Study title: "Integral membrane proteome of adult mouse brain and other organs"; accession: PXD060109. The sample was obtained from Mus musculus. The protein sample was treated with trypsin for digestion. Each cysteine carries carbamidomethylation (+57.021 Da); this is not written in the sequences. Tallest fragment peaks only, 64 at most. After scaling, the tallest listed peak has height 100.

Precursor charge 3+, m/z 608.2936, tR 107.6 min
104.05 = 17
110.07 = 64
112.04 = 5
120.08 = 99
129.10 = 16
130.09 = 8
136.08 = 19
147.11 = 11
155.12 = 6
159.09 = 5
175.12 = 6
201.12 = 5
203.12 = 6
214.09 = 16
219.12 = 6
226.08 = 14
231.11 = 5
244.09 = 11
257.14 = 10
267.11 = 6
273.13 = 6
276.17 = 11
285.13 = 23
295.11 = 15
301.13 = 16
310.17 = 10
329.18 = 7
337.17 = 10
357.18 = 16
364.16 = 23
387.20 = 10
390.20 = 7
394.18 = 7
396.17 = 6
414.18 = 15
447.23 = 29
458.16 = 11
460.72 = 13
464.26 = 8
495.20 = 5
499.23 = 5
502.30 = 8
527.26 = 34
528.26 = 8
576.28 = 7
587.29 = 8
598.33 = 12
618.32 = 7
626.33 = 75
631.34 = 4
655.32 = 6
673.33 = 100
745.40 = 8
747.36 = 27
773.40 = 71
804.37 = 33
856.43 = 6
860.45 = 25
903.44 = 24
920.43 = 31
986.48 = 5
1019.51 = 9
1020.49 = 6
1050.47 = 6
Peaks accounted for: 104.05 (immonium M) | 110.07 (immonium H) | 120.08 (immonium F) | 129.10 (y1-H2O) | 130.09 (y1-NH3) | 136.08 (immonium Y) | 147.11 (y1) | 203.12 (int. VM-CO) | 231.11 (int. VM) | 257.14 (a2) | 267.11 (int. EH) | 273.13 (int. HY-CO) | 285.13 (b2) | 295.11 (int. FM[+15.9949]) | 301.13 (int. HY) | 310.17 (y2) | 337.17 (y5 2+) | 364.16 (int. PEH) | 387.20 (b6 2+) | 390.20 (int. FEL) | 394.18 (y6-NH3 2+) | 396.17 (b3-H2O) | 414.18 (b3) | 447.23 (y3) | 460.72 (b7 2+) | 495.20 (int. MPEH) | 527.26 (b4) | 576.28 (y4) | 598.33 (a5) | 626.33 (b5) | 655.32 (y5-H2O) | 673.33 (y5) | 745.40 (a6) | 773.40 (b6) | 804.37 (y6) | 856.43 (b7-CH4SO) | 903.44 (y7) | 920.43 (b7) | 986.48 (y8-CH4SO) | 1050.47 (y8)
Candidates, best first: {"HFELVFM[+15.9949]VMPEHYK": 0.99}
Modified residues: oxidation on M7
Theoretical neutral mass: 1821.8582 Da
Precursor error: +0.4 ppm
Bond coverage: 12 of 13
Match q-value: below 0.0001